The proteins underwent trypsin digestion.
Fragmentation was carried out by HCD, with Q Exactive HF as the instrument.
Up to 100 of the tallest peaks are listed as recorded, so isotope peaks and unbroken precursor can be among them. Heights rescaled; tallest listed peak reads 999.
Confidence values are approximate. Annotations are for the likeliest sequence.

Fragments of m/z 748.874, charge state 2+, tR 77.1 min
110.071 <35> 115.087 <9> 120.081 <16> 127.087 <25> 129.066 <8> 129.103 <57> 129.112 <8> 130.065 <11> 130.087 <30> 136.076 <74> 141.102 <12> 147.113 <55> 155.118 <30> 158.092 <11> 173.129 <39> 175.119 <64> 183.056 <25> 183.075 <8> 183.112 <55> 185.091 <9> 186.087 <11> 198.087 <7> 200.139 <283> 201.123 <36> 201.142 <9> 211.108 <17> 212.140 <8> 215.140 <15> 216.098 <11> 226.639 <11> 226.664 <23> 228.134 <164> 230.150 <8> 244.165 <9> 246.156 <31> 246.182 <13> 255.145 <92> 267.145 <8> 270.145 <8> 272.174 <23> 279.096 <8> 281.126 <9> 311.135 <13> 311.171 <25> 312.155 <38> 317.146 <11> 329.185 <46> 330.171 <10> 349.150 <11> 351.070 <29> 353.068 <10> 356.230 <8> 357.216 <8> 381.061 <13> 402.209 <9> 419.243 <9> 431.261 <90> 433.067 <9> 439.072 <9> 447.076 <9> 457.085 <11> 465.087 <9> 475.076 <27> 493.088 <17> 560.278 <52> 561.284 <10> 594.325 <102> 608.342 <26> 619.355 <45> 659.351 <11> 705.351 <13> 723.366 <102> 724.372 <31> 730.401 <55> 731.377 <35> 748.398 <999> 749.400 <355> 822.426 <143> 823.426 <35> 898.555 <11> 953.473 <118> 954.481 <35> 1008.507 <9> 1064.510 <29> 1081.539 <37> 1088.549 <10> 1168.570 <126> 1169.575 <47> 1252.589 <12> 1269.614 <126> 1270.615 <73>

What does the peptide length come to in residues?
Length: 13 residues.

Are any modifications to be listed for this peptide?
Negative.

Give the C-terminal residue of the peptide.
Lysine, symbol K.

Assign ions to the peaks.
- 147.113: y1
- 246.182: y2
- 431.261: y4
- 594.325: y5
- 723.366: y6
- 822.426: y7
- 953.473: y8
- 1081.539: y9
- 1168.570: y10
- 1269.614: y11
- 228.134: b2
- 329.185: b3
- 129.103: y1-H2O
- 130.087: y1-NH3
- 356.230: y3-H2O
- 357.216: y3-NH3
- 705.351: y6-H2O
- 1064.510: y9-NH3
- 1252.589: y11-NH3
- 211.108: b2-NH3
- 311.171: b3-H2O
- 312.155: b3-NH3
- 200.139: a2
- 158.092: internal-GQ-CO
- 186.087: internal-GQ
- 198.087: internal-SQ-H2O
- 215.140: internal-LT
- 216.098: internal-SQ
- 317.146: internal-TSQ
- 349.150: internal-YGQ
- 136.076: imm Y
- 201.142: a2 isotope
- 724.372: y6 isotope
- 823.426: y7 isotope
- 954.481: y8 isotope
- 1169.575: y10 isotope
- 1270.615: y11 isotope

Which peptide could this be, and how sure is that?
NLTSQMVEYGQVK - secure

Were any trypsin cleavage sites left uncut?
It has none.

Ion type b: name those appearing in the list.
b2 and b3.

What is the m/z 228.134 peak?
The annotation at m/z 228.134 is b2, which stands for the first 2 residues (NL), charge 1+.